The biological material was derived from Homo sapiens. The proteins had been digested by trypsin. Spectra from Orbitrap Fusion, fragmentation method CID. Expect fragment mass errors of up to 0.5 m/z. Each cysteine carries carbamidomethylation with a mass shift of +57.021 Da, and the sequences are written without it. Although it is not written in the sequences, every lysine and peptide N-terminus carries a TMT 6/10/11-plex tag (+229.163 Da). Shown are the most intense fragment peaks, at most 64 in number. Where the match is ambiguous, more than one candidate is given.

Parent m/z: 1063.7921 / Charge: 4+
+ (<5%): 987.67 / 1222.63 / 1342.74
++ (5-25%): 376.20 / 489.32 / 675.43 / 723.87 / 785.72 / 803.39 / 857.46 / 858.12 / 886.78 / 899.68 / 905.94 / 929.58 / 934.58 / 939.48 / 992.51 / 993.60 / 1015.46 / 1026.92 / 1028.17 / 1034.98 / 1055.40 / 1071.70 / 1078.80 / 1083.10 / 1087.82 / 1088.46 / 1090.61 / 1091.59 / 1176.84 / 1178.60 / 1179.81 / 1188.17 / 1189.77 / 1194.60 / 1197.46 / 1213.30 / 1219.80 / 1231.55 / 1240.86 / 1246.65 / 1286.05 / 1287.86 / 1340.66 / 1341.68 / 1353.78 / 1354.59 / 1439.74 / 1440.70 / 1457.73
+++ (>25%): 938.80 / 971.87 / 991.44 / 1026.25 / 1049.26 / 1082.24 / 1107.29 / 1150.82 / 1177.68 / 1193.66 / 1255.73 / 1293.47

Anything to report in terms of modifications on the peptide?
No, none to report.

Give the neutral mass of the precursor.
4251.139 Da [(m/z − 1.00728) × 4].

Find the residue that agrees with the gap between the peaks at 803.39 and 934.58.
It works out to 131.19, which fits methionine (M) (residue mass 131.04).

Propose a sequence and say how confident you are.
AAVYQPQPHPQPPPYGHCVTDSGVVYSVGMQWLK (almost certain)

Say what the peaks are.
- 376.20: y1
- 489.32: y2
- 675.43: y3
- 723.87: b11++
- 785.72: b19+++
- 803.39: y4
- 934.58: y5
- 938.80: b24+++
- 971.87: b25+++
- 987.67: b7
- 991.44: y6
- 992.51: y6 isotope
- 1026.25: b26+++
- 1090.61: y7
- 1107.29: b29+++
- 1150.82: b30+++
- 1176.84: y19++
- 1177.68: y8 or b19++
- 1193.66: a9 or b31+++
- 1286.05: b21++
- 1340.66: y9
- 1341.68: y9 isotope
- 1439.74: y10
- 1440.70: y10 isotope

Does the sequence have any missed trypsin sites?
No, none.

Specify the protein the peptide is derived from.
Fibronectin (FN1, P02751), residues 291 to 324.

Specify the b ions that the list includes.
b7, b11, b19, b21, b24, b25, b26, b29 and b30.